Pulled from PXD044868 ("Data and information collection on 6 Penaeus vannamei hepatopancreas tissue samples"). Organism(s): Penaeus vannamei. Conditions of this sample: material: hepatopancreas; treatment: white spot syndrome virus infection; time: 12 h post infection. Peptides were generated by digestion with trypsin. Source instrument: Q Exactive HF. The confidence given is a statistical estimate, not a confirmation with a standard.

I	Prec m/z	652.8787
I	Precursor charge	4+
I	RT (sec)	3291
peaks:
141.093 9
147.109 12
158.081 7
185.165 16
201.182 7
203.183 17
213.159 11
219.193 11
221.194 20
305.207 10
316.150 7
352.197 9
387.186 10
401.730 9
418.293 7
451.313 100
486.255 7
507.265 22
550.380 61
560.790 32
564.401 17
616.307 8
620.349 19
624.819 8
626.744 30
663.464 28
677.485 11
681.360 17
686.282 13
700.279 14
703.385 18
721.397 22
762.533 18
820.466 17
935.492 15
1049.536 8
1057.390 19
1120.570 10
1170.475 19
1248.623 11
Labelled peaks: 451.313 y(1)+ | 550.380 y(2)+ | 663.464 y(3)+ | 762.533 y(4)+ | 507.265 b(2)+ | 620.349 b(3)+ | 721.397 b(4)+ | 820.466 b(5)+ | 935.492 b(6)+ | 1049.536 b(7)+ | 1120.570 b(8)+ | 1248.623 b(9)+ | 703.385 b(4)-H2O+ | 185.165 int. LV-CO | 213.159 int. LV | 316.150 int. TVD | 387.186 int. IASD | 305.207 whole tag
ID: [iTRAQ8plex]-SDLTVDNAQIASDLVVLVK[iTRAQ8plex]
Assignment confidence: 99%
Not ruled out: none in contention
Modified residues: an iTRAQ 8-plex tag on the N-terminus and an iTRAQ 8-plex tag on K19
Molecular formula: C101[13C]14H198N28[15N]2O37
Calculated monoisotopic mass: 2607.4945 Da
Error: -3.4 ppm
Explained intensity: 57%
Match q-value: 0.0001
Species: Penaeus vannamei
Observed mass: 2607.486 Da
Stretches of unproven order: S1-D2, I10-V15